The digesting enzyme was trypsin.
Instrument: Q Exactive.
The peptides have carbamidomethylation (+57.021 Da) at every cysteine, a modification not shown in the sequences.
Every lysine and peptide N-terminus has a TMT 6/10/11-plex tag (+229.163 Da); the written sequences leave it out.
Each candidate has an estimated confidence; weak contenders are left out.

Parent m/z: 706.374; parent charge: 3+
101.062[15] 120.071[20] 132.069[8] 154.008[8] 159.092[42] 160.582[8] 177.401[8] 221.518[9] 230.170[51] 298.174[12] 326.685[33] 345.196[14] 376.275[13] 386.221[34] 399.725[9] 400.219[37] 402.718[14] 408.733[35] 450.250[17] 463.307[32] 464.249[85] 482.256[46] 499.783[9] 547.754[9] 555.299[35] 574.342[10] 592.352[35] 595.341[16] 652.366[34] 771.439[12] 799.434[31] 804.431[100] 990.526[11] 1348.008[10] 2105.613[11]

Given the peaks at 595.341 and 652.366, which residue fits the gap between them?
The difference is 57.025, which corresponds to glycine (G), residue mass 57.021.

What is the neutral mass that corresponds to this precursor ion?
2116.100 Da. Working: subtract the proton mass 1.00728 from the m/z, then multiply by 3.

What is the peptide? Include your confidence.
  DHLGFQVTWPDESK | confident, 99%

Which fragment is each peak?
376.275 (y1), 463.307 (y2), 592.352 (y3), 804.431 (y5), 402.718 (y5^2), 345.196 (b1), 482.256 (b2), 595.341 (b3), 298.174 (b3^2), 652.366 (b4), 326.685 (b4^2), 799.434 (b5), 400.219 (b5^2), 464.249 (b6^2), 574.342 (y3-18), 555.299 (b8-18^2), 771.439 (a5), 159.092 (imm. W), 230.170 (whole tag)

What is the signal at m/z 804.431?
mz=804.431; ion=y5; description=the last 5 residues (PDESK), charge 1+